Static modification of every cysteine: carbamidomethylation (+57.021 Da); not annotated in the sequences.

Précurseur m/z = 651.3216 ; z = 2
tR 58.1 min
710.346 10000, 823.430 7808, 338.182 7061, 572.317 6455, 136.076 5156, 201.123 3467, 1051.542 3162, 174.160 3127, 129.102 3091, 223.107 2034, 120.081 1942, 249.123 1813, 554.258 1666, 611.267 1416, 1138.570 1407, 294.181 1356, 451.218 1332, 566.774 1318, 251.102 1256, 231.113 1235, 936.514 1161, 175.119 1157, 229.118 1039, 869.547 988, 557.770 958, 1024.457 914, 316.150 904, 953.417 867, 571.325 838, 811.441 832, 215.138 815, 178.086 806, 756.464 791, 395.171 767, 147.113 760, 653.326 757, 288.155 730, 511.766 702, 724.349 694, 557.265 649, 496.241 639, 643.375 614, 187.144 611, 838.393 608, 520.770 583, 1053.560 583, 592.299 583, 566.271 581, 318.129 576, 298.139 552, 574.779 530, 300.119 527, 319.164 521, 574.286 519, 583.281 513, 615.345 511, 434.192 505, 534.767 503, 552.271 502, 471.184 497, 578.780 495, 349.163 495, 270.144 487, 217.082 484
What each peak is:
- 175.12: y1
- 338.18: y2
- 554.26: y4
- 653.33: y5
- 710.35: y6
- 823.43: y7
- 936.51: y8
- 1051.54: y9
- 1138.57: y10
- 251.10: b2
- 592.30: b5
- 574.29: b5-H2O
- 223.11: a2
- 201.12: int. VT
- 217.08: int. TD
- 229.12: int. N(deam)L
- 298.14: int. SN(deam)L-H2O
- 316.15: int. SN(deam)L
- 136.08: immonium Y
Likeliest peptide: YSN(deam)LLGVTDYR
Confidence: tentative, 50%
Next best: YSN(deam)LIGVTDYR (tentative, 50%)
Leucine and isoleucine cannot be told apart here.
Measured neutral mass: 1300.629 Da

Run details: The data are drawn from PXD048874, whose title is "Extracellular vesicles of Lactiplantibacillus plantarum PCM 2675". Experimental condition: organism: Lactiplantibacillus plantarum; strain: PCM 2675; material: extracellular vesicles; medium: MRS agar. The peptides come from proteins digested with trypsin. Which instrument? Q Exactive HF.